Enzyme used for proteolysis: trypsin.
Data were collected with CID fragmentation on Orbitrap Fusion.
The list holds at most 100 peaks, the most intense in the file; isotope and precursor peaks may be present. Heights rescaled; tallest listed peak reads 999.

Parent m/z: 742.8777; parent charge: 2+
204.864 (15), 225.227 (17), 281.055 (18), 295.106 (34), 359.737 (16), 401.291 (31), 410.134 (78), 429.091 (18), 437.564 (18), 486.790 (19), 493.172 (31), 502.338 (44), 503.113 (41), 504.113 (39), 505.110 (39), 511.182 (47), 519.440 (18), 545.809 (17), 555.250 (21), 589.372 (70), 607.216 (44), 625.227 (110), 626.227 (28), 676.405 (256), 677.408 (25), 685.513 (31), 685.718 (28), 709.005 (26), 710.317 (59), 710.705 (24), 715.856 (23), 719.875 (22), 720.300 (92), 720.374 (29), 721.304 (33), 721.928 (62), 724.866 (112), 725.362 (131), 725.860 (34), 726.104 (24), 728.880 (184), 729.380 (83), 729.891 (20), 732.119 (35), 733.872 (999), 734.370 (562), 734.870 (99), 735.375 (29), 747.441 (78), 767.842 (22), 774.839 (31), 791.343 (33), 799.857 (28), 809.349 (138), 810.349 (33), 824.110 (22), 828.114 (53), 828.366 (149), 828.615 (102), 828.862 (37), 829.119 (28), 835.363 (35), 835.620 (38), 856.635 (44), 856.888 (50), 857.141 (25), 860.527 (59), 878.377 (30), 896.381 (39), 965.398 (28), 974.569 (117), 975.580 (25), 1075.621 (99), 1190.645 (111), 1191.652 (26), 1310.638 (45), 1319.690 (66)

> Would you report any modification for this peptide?
Yes, report formylation on the N-terminus.

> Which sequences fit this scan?
[Formyl]-HEDTNLASSTLLR - very likely, 90%

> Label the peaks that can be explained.
401.29 [y3 +LLR], 502.34 [y4 +T], 589.37 [y5 +S], 676.41 [y6 +S], 747.44 [y7 +A], 860.53 [y8 +L], 974.57 [y9 +N], 1075.62 [y10 +T], 1190.65 [y11 +D], 1319.69 [y12 +E], 295.11 [b2 +[Formyl]-HE], 410.13 [b3 +D], 511.18 [b4 +T], 625.23 [b5 +N], 809.35 [b7 +LA], 896.38 [b8 +S], 1310.64 [b12], 493.17 [b4-H2O], 607.22 [b5-H2O], 720.30 [b6-H2O], 791.34 [b7-H2O], 878.38 [b8-H2O], 965.40 [b9-H2O], 733.87 [precursor-H2O++], 626.23 [b5 isotope], 677.41 [y6 isotope], 721.30 [b6-H2O isotope], 734.37 [precursor-H2O++ isotope], 734.87 [precursor-H2O++ 2nd isotope], 735.38 [precursor-H2O++ 3rd isotope], 810.35 [b7 isotope], 975.58 [y9 isotope], 1191.65 [y11 isotope]

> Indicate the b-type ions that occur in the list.
b2, b3, b4, b5, b7, b8 and b12.

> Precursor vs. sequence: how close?
The theoretical value, m/z 742.8706, yields a relative error of +9.5 ppm.